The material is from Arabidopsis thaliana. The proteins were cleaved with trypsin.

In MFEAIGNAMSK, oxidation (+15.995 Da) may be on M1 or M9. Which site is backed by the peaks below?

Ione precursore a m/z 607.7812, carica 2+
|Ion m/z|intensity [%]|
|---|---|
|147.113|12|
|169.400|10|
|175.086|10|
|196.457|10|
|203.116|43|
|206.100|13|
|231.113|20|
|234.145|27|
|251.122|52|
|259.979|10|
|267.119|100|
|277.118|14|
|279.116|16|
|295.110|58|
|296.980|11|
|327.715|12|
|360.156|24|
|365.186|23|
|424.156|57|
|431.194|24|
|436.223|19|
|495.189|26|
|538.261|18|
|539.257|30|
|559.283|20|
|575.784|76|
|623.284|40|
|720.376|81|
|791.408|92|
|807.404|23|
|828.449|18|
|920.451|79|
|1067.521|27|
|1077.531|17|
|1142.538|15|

M1 carries the modification: M(+15.99)FEAIGNAMSK. Evidence: y7 at 720.376, y8 at 791.408 and y9 at 920.451. Fits M1. Does not fit M9.

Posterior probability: 0.99
Fragment annotation:
147.11 → y1
231.11 → b2-CH4SO
234.15 → y2
267.12 → a2
277.12 → internal-FE
295.11 → b2
360.16 → b3-CH4SO
365.19 → y3
424.16 → b3
431.19 → b4-CH4SO
436.22 → y4
495.19 → b4
575.78 → p-CH4SO^2
720.38 → y7
791.41 → y8
920.45 → y9
1067.52 → y10